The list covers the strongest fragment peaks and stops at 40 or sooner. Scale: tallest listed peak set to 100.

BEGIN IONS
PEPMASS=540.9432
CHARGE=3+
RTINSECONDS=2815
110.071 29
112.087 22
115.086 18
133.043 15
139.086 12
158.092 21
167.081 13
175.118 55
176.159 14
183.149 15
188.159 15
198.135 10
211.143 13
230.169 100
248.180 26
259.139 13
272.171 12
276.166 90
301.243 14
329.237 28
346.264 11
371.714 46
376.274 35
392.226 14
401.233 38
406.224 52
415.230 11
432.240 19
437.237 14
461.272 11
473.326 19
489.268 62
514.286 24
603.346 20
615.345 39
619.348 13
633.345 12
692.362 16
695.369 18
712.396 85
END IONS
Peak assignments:
230.169  whole tag
276.166  y2
712.396  y6
489.268  b2
175.118  y1
406.224  b5-H3PO4^2+
371.714  b4^2+
615.345  y5
329.237  b1
112.087  Imm-R-NH3
158.092  y1-NH3
695.369  y6-NH3
183.149  int(PL-CO)
133.043  Imm-C(cam)
437.237  int(PPLE)
301.243  a1
259.139  y2-NH3
211.143  int(PL)
461.272  a2
Proposed sequence: [+229.1629]-VC[+57.0215]PRS[+79.9663]PPLETR - almost certain, 99%
Modifications: a TMT 6/10/11-plex tag on the N-terminus, carbamidomethylation on C2 and phosphorylation on S5 | Formula: C63[13C]4H115N19[15N]O22PS | Calculated monoisotopic mass: 1619.8058 Da | Share of listed intensity explained: 65% | Bond coverage: 7 of 10 | Species: Homo sapiens | Residues the ladder does not order: P3-R4, P7-E9

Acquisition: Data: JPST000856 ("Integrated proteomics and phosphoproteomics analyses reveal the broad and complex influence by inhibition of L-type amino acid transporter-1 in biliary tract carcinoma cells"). Source organism: Homo sapiens. Recorded for this sample: strain: KKU-213; material: biliary tract cancer cells; extract: IMAC phosphopeptide enrichment. The peptides result from digestion with trypsin. Tandem mass spectra were obtained on Q Exactive.